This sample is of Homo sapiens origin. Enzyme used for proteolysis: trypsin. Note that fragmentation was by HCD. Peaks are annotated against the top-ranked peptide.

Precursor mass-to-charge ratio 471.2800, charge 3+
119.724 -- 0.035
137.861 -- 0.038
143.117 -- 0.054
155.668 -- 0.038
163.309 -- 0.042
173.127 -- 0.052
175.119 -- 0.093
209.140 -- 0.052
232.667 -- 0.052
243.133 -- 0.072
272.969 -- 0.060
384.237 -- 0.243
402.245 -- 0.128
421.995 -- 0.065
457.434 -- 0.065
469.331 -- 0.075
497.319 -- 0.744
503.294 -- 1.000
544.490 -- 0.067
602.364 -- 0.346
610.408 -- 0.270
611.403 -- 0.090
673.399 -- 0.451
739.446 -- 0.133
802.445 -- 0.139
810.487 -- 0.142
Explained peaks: 175.119: y1, 402.245: y3, 503.294: y4, 602.364: y5, 673.399: y6, 802.445: y7, 384.237: b3, 497.319: b4, 610.408: b5, 739.446: b6, 810.487: b7, 243.133: IE internal
Best hit: RNLIIEAVTNLR (0.90)
PTMs: none
Molecular formula: C61H110N20O18
Matched intensity: 83%
Backbone bonds with an ion: 8 of 11
Protein: General transcription factor 3C polypeptide 1 (GTF3C1, Q12789)
Protein positions: 618-629
Residues the ladder does not order: R1-L3, N10-L11